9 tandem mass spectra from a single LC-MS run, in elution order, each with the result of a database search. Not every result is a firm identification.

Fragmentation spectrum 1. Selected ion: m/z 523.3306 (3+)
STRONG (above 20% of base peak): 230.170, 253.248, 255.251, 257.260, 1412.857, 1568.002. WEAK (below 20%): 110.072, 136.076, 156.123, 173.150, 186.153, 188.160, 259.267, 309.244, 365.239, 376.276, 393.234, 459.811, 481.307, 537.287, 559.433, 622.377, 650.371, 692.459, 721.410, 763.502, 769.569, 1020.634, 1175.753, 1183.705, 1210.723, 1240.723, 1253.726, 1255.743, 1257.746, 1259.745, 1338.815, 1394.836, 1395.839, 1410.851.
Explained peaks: {"376.28": "y1+ +K[TMT6plex]", "459.81": "y4++ +ANK[TMT6plex]", "1175.75": "y7+ +SGL", "393.23": "b1+ +[TMT6plex]-Y", "537.29": "b3+ +SG", "650.37": "b4+ +L", "721.41": "b5+ +A", "365.24": "a1+", "622.38": "a4+", "136.08": "imm Y", "230.17": "tag ion"}
ID: [TMT6plex]-YSGLANK[TMT6plex]K[TMT6plex] [probable, 90%]
Calculated monoisotopic mass: 1566.9702 Da; Bonds covered: 5 of 7; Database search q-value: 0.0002; Residues the ladder does not order: S2-G3, N6-K7

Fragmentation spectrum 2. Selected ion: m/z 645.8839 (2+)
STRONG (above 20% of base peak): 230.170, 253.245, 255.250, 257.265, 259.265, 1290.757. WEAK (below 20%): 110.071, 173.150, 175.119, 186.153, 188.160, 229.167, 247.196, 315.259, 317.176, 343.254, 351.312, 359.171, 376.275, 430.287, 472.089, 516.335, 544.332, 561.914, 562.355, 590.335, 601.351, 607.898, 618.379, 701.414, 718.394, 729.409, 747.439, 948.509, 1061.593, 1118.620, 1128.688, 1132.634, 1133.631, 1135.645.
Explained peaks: {"376.28": "y1+ +K[TMT6plex]", "562.36": "y2+ +W", "747.44": "y4+ +GQ", "948.51": "y6+ +SN", "343.25": "b1+ +[TMT6plex]-L", "430.29": "b2+ +S", "544.33": "b3+ +N", "601.35": "b4+ +G", "729.41": "b5+ +Q", "315.26": "a1+", "516.34": "a3+", "701.41": "a5+", "1290.76": "p+", "230.17": "tag ion"}
ID: [TMT6plex]-LSNGQWK[TMT6plex] [confident, 99%]
Calculated monoisotopic mass: 1289.7498 Da; Bonds covered: 6 of 6; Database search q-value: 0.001; Residues the ladder does not order: none

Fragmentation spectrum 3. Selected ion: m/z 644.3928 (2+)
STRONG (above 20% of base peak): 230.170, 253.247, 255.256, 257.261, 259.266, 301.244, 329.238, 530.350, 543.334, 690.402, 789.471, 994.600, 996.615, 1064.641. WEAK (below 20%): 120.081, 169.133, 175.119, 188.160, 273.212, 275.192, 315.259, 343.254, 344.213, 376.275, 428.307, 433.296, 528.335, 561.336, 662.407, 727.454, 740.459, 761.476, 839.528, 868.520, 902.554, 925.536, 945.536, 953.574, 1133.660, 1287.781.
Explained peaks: {"175.12": "y1+ +R", "561.34": "y5+", "945.54": "y9+", "343.25": "b1+ +[TMT6plex]-I", "727.45": "b5+", "315.26": "a1+", "1287.78": "p+", "230.17": "tag ion"}
ID: [TMT6plex]-IIGVDLVSSR [likely, 65%] / [TMT6plex]-VVDPTNGK[TMT6plex] [unlikely, 5%]

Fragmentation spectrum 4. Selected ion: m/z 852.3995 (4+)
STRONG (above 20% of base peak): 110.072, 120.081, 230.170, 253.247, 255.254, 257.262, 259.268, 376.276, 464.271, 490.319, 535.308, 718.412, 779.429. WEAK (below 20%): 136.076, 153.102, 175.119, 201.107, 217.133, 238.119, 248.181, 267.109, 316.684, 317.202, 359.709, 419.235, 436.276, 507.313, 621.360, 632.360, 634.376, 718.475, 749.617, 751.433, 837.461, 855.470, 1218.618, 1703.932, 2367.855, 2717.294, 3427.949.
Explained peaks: {"376.28": "y1+ +K[+229.1629]", "490.32": "y2+ +N", "621.36": "y3+ +M", "718.41": "y4+ +P", "359.71": "y4++", "855.47": "y5+ +H", "1218.62": "y8+ +SFE", "317.20": "b1+ +[+229.1629]-S", "464.27": "b2+ +F", "535.31": "b3+ +A", "632.36": "b4+ +P", "779.43": "b5+ +F", "436.28": "a2+", "507.31": "a3+", "751.43": "a5+", "267.11": "internal EH", "110.07": "imm H", "120.08": "imm F", "230.17": "tag ion"}
ID: [+229.1629]-SFAPFPTGC[+45.9877]MFHSEGGLM[+15.9949]SFEHPMNK[+229.1629] [possible, 45%] / [+229.1629]-SFAPFPTGC[+45.9877]M[+15.9949]FHSEGGLMSFEHPMNK[+229.1629] [possible, 40%]

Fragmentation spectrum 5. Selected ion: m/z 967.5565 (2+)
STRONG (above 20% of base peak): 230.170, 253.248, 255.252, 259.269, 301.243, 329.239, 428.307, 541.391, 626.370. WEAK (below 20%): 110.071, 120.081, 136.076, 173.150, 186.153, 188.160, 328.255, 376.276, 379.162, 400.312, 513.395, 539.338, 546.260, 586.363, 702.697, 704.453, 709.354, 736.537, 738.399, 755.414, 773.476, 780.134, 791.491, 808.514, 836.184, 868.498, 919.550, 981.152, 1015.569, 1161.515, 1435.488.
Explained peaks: {"376.28": "y1+ +K[TMT6plex]", "539.34": "y2+ +Y", "626.37": "y3+ +S", "755.41": "y4+ +E", "868.50": "y5+ +L", "1015.57": "y6+ +F", "329.24": "b1+ +[TMT6plex]-V", "428.31": "b2+ +V", "541.39": "b3+ +I", "704.45": "b4+ +Y", "791.49": "b5+ +S", "919.55": "b6+ +Q", "773.48": "b5-H2O+", "301.24": "a1+", "400.31": "a2+", "513.40": "a3+", "379.16": "internal YSQ", "120.08": "imm F", "136.08": "imm Y", "230.17": "tag ion"}
ID: [TMT6plex]-VVIYSQFLESYK[TMT6plex] [confident, 99%]
Calculated monoisotopic mass: 1933.0966 Da; Bonds covered: 11 of 11; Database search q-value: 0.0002; Residues the ladder does not order: none

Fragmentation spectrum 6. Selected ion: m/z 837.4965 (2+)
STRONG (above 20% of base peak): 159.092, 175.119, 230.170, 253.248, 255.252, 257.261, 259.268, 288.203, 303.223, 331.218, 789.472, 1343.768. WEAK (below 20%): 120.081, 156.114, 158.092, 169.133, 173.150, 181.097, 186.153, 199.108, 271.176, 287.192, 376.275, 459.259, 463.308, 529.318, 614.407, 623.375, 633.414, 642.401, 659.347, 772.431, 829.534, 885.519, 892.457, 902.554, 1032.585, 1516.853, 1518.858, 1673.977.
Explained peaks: {"175.12": "y1+ +R", "288.20": "y2+ +L", "659.35": "y6+", "772.43": "y7+ +L", "885.52": "y8+ +L", "1032.59": "y9+ +F", "1343.77": "y12+ +PTI", "331.22": "b1+ +[TMT6plex]-T", "529.32": "b3+ +PT", "642.40": "b4+ +I", "789.47": "b5+ +F", "902.55": "b6+ +L", "158.09": "y1-NH3+", "271.18": "y2-NH3+", "303.22": "a1+", "614.41": "a4+", "1673.98": "p+", "459.26": "internal PTIF", "120.08": "imm F", "230.17": "tag ion"}
ID: [TMT6plex]-TPTIFLLGAQDLR [confident, 99%]
Calculated monoisotopic mass: 1672.9715 Da; Bonds covered: 8 of 12; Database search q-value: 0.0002; Residues the ladder does not order: P2-T3, G8-D11

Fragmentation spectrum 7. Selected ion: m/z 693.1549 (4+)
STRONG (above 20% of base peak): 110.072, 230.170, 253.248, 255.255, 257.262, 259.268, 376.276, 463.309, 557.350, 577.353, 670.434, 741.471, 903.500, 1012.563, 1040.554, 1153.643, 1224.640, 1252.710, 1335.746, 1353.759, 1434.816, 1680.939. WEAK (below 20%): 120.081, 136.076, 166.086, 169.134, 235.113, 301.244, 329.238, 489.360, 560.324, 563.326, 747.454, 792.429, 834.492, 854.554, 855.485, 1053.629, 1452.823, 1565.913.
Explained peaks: {"376.28": "y1+ +K[TMT6plex]", "463.31": "y2+ +S", "577.35": "y3+ +N", "747.45": "y5+ +GI", "834.49": "y6+ +S", "903.50": "b7+", "1040.55": "b8+ +H", "1153.64": "b9+ +L", "1252.71": "b10+ +V", "1353.76": "b11+ +T", "1452.82": "b12+ +V", "1565.91": "b13+ +I", "1680.94": "b14+ +D", "560.32": "y3-NH3+", "1335.75": "b11-H2O+", "1434.82": "b12-H2O+", "1012.56": "a8+", "110.07": "imm H", "230.17": "tag ion"}
ID: [TMT6plex]-SIIESSGHLVTVIDLAASGINSK[TMT6plex] [probable, 90%]
Calculated monoisotopic mass: 2768.5690 Da; Bonds covered: 13 of 22; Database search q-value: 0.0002; Residues the ladder does not order: S1-G7, L15-A17, G19-I20

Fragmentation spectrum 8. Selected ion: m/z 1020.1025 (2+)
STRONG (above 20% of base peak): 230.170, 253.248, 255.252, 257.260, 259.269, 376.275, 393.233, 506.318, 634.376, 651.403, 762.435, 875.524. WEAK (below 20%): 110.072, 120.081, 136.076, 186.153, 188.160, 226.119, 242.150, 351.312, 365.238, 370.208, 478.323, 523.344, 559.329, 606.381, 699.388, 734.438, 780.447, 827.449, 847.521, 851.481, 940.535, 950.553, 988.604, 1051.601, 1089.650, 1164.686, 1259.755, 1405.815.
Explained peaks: {"376.28": "y1+ +K[TMT6plex]", "523.34": "y2+ +F", "651.40": "y3+ +Q", "780.45": "y4+ +E", "851.48": "y5+ +A", "950.55": "y6+ +V", "1051.60": "y7+ +T", "1164.69": "y8+ +L", "1405.82": "y10+ +QL", "393.23": "b1+ +[TMT6plex]-Y", "506.32": "b2+ +L", "634.38": "b3+ +Q", "762.44": "b4+ +Q", "875.52": "b5+ +L", "988.60": "b6+ +L", "1089.65": "b7+ +T", "1259.76": "b9+ +VA", "365.24": "a1+", "478.32": "a2+", "606.38": "a3+", "734.44": "a4+", "847.52": "a5+", "242.15": "internal LQ", "370.21": "internal LQQ", "120.08": "imm F", "136.08": "imm Y", "230.17": "tag ion"}
ID: [TMT6plex]-YLQQLLTVAEQFK[TMT6plex] [confident, 99%]
Calculated monoisotopic mass: 2038.1869 Da; Bonds covered: 12 of 12; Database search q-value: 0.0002; Residues the ladder does not order: none

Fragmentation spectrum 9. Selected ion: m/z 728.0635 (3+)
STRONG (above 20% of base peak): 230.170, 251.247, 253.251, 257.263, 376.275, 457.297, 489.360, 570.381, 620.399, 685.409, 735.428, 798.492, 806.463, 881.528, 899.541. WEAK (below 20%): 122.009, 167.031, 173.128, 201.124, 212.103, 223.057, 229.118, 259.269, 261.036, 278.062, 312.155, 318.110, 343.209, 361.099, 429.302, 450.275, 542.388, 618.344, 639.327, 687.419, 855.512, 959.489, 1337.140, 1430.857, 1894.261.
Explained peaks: {"376.28": "y1+ +K[+229.1629]", "489.36": "y2+ +I", "620.40": "y3+ +M", "735.43": "y4+ +D", "806.46": "y5+ +A", "457.30": "b2+ +[+229.1629]-NL", "570.38": "b3+ +L", "685.41": "b4+ +D", "798.49": "b5+ +L", "899.54": "b6+ +T", "881.53": "b6-H2O+", "429.30": "a2+", "542.39": "a3+", "173.13": "internal TV-CO", "201.12": "internal TV", "229.12": "internal LD", "278.06": "internal C[+45.9877]Q", "318.11": "internal ADM", "230.17": "tag ion"}
ID: [+229.1629]-NLLDLTC[+45.9877]QTVADMIK[+229.1629] [probable, 90%]

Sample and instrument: Sample species: Lathyrus oleraceus subsp. oleraceus. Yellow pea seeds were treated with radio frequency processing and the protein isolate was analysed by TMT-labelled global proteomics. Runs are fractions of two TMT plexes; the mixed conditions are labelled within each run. Sample details: material: seed protein isolate. enzyme=trypsin. Spectrometer: Q Exactive.